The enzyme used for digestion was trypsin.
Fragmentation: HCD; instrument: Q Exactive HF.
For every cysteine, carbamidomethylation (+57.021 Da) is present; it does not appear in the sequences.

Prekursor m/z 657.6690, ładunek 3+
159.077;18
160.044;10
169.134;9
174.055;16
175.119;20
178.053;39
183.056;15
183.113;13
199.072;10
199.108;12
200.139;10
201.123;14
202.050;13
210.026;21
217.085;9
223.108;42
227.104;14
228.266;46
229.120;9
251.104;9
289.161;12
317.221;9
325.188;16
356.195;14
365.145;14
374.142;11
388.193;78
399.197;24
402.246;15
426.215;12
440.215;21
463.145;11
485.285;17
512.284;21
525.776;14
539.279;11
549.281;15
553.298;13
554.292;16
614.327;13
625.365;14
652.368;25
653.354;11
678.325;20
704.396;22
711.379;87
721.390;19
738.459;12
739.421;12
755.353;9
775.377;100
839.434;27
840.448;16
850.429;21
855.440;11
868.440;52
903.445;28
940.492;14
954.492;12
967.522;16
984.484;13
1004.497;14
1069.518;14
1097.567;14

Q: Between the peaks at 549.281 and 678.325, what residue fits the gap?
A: Peak-to-peak difference 129.044; matches glutamate (E), residue mass 129.043.

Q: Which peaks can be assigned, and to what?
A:
y1 +R	175.119
y3 +GG	289.161
y4 +L	402.246
y5 +M[Oxidation]	549.281
y6 +E	678.325
y7 +P	775.377
y7^2	388.193
y9 +GA	903.445
b5	553.298
b6 +V	652.368
b8 +SE	868.440
y5-CH4SO	485.285
y6-CH4SO	614.327
y7-CH4SO	711.379
y7-CH4SO^2	356.195
y9-CH4SO	839.434
y10-CH4SO	940.492
b7-H2O	721.390
b8-H2O	850.429
a8	840.448
int. PVQ	325.188
int. PEM[Oxidation]	374.142
int. PVQD	440.215
int. PVQDV	539.279

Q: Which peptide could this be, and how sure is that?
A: LPVQDVSEVTGAPEM[Oxidation]LGGR [99%]
Probable co-eluting peptide: SYNIEANIDSYTNTAAVK (3+), giving b2 251.104, y3 317.221, b3 365.145, y7 704.396, y9 954.492, y10 1069.518